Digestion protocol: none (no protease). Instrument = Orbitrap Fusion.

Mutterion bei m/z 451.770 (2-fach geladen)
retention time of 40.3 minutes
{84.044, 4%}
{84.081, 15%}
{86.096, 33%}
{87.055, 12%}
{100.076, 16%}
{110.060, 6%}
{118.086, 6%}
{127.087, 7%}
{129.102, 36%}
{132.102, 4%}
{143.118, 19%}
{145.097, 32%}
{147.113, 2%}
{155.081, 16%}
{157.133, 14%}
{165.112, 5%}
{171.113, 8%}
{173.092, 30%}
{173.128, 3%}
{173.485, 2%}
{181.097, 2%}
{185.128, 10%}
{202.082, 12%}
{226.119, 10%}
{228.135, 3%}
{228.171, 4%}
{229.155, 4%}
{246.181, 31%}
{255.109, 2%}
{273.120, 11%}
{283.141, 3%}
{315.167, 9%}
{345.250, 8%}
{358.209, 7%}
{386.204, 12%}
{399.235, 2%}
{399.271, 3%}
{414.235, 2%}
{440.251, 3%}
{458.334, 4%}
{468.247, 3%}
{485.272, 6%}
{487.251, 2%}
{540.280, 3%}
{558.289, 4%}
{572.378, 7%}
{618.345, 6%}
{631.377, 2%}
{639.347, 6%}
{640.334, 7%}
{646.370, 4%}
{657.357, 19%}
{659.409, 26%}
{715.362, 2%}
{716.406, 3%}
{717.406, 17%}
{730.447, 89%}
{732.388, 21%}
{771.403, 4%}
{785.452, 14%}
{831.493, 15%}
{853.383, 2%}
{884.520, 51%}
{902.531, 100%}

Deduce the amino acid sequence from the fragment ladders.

Precursor record: m/z 451.770 | charge 2+ | neutral mass 901.525 Da.

y ions in order from the C-terminus, measured from water plus a proton (19.018):
y1 118.086: +99.068 = V
y2 246.181: +128.095 = K
y3 345.250: +99.069 = V
y4 458.334: +113.084 = L/I
y5 572.378: +114.044 = N
y6 659.409: +87.031 = S
y7 730.447: +71.038 = A
y8 831.493: +101.046 = T
Spacing between the final y ion and MH+: 71.04 = A

b-ion ladder, read starting at the N-terminus, from a single proton (1.007):
b2 173.092: +172.085 = a gap (could be A + T, in either order)
b? 558.289: +385.197 = a gap of unknown composition
b? 657.357: +99.068 = V
b? 785.452: +128.095 = K
From the end of the b ladder to the whole peptide (MH+, less water): 99.07 = V

Matched to ATASNLVKV, 901.523 Da calc. Note that the steps do not separate L from I.

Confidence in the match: 0.98
Interpreted peaks: imm(K-17) (84.081); imm(L/I) (86.096); imm(N) (87.055); y1-18 (100.076); y1 (118.086); a2 (145.097); b2-18 (155.081); b2 (173.092); internal SN (202.082); b3-18 (226.119); internal NL (228.135); y2-18 (228.171); y2-17 (229.155); y2 (246.181); internal ASN-18 (255.109); internal ASN (273.120); internal SNL (315.167); y3 (345.250); internal ASNL (386.204); internal SNLV (414.235); y4 (458.334); b6-18 (540.280); b6 (558.289); y5 (572.378); b7-18 (639.347); b7-17 (640.334); b7 (657.357); y6 (659.409); y7 (730.447); b8 (785.452); y8 (831.493); precursor (902.531)